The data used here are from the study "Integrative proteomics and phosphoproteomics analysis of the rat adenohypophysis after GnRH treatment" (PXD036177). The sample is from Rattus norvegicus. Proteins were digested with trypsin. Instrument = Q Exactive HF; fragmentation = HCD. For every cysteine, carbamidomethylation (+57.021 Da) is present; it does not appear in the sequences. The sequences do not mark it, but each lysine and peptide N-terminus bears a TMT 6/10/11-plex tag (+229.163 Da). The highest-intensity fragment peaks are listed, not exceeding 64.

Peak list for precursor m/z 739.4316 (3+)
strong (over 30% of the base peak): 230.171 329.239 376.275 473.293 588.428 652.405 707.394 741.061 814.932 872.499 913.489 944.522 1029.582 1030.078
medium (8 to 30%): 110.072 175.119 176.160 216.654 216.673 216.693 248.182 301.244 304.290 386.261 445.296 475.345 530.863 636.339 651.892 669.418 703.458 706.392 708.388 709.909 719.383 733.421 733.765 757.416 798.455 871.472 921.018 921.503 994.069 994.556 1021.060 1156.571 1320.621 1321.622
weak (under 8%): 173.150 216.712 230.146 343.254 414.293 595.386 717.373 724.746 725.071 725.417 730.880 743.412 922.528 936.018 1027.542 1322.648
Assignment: VGSPVEDNEKDLVK
Reliability: high
Molecular formula: C89[13C]12H169N20[15N]3O31
Calculated mass: 2215.2668 Da
Precursor error: +2.8 ppm
Matched intensity: 58%
Backbone bonds with an ion: 12 of 13
Peak annotations: 230.17 tag ion | 301.24 a1 | 329.24 b1 | 376.28 y1 | 386.26 b2 | 445.30 a3 | 473.29 b3 | 475.35 y2 | 530.86 y5^2+ | 588.43 y3 | 595.39 y6^2+ | 652.41 y7^2+ | 669.42 b5 | 703.46 y4 | 709.91 y8^2+ | 733.42 precursor-H2O^3+ | 733.77 precursor-NH3^3+ | 757.42 b10^2+ | 798.46 b6 | 814.93 b11^2+ | 871.47 b12^2+ | 872.50 y11^2+ | 913.49 b7 | 921.02 b13^2+ | 936.02 y13-NH3^2+ | 944.52 y13^2+ | 1027.54 b8 | 1156.57 b9